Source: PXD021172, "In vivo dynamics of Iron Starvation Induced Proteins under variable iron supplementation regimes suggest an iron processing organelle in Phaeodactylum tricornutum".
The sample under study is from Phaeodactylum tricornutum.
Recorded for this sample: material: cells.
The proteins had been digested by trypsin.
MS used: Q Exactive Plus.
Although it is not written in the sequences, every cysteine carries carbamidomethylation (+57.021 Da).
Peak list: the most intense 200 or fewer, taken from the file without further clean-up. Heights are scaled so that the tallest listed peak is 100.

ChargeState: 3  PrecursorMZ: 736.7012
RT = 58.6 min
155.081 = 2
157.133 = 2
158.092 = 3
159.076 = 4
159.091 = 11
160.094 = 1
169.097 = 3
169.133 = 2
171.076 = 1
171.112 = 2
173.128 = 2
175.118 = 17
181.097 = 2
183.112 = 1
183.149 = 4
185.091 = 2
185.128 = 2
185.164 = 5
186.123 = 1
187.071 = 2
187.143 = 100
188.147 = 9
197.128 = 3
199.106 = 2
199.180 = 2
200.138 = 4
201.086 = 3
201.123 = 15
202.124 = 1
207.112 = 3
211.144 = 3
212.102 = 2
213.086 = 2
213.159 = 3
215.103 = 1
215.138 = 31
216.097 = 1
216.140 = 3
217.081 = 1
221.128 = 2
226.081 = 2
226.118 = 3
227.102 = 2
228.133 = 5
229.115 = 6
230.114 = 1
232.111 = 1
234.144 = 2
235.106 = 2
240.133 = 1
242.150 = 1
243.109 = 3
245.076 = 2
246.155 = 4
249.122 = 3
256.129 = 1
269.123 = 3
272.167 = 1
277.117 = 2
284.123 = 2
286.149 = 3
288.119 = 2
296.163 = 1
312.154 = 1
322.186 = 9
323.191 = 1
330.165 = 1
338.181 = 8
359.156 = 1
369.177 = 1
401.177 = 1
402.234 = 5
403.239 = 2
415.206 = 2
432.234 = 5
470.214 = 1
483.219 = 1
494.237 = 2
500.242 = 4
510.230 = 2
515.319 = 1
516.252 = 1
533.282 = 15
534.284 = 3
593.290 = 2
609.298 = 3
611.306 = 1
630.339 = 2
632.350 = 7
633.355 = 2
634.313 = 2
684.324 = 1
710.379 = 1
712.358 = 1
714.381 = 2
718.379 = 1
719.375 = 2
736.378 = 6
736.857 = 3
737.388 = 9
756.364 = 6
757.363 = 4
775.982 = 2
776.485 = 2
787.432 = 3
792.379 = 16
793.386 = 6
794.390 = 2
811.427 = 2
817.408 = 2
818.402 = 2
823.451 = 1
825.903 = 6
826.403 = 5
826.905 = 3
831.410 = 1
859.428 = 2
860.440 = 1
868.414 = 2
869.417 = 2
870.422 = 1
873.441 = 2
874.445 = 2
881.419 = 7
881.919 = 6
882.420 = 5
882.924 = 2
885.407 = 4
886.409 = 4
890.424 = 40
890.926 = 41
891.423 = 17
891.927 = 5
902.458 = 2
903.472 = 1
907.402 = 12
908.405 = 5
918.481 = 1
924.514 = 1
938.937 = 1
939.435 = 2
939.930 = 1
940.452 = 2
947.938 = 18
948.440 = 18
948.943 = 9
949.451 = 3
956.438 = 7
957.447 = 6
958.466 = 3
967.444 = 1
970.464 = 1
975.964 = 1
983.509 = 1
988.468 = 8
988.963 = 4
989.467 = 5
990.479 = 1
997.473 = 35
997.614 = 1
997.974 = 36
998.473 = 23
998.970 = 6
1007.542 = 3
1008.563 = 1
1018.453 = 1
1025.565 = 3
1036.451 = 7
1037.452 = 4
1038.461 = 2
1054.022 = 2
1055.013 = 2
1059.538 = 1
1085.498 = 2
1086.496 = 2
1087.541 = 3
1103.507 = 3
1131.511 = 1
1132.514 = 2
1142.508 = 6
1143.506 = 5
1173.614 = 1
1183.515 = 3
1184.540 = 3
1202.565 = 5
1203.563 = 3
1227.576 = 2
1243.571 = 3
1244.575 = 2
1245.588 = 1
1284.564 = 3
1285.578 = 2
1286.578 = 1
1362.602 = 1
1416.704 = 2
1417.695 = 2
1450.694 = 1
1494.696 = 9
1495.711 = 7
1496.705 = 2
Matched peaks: 158.092 [y1-NH3], 159.091 [immonium W], 160.094 [immonium W 13C], 173.128 [VT-CO internal], 175.118 [y1], 183.112 [VT-H2O internal], 183.149 [PL-CO internal], 185.164 [LV-CO internal], 187.143 [a2], 188.147 [a2 13C], 197.128 [b2-H2O], 201.123 [VT internal], 202.124 [VT internal 13C], 211.144 [PL internal], 213.159 [LV internal], 215.103 [VD internal], 215.138 [b2], 216.140 [b2 13C], 217.081 [DE-CO internal], 221.128 [TF-CO internal], 245.076 [DE internal], 246.155 [y2], 249.122 [TF internal], 277.117 [FE internal], 286.149 [ER internal], 401.177 [DER internal], 415.206 [y3-NH3], 432.234 [y3], 500.242 [VDER internal], 516.252 [y4-NH3], 533.282 [y4], 534.284 [y4 13C], 632.350 [y5], 633.355 [y5 13C], 714.381 [b6], 792.379 [y6], 793.386 [y6 13C], 794.390 [y6 13C2], 811.427 [b7], 825.903 [y13^2], 826.403 [y13^2 13C], 826.905 [y13^2 13C2], 881.419 [y14-H2O^2], 881.919 [y14-H2O^2 13C], 882.420 [y14-H2O^2 13C2], 882.924 [y14-H2O^2 13C3], 890.424 [y14^2], 890.926 [y14^2 13C], 891.423 [y14^2 13C2], 891.927 [y14^2 13C3], 907.402 [y7], 908.405 [y7 13C], 924.514 [b8], 938.937 [y15-H2O^2], 939.435 [y15-H2O^2 13C], 939.930 [y15-H2O^2 13C2], 947.938 [y15^2], 948.440 [y15^2 13C], 948.943 [y15^2 13C2], 949.451 [y15^2 13C3], 988.468 [y16-H2O^2], 988.963 [y16-H2O^2 13C], 989.467 [y16-H2O^2 13C2], 997.473 [y16^2], 997.974 [y16^2 13C], 998.473 [y16^2 13C2], 998.970 [y16^2 13C3], 1007.542 [b9-H2O], 1025.565 [b9], 1036.451 [y8], 1037.452 [y8 13C], 1038.461 [y8 13C2], 1054.022 [y17^2], 1183.515 [y9], 1284.564 [y10], 1285.578 [y10 13C], 1286.578 [y10 13C2], 1416.704 [b12], 1417.695 [b12 13C], 1494.696 [y12], 1495.711 [y12 13C], 1496.705 [y12 13C2]
Ranking: {"TLVDERPLTFEDCVTWAR": "90%"}
Modified residues: only the fixed ones
Molecular formula: C97H150N26O31S
Calculated mass: 2207.0681 Da
Explained intensity: 71%
Backbone bonds with an ion: 17 of 17
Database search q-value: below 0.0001
Protein: E1 ubiquitin-activating enzyme (hUba1, B7G3Z1)
Residues: 675-692
Protein's organism: Phaeodactylum tricornutum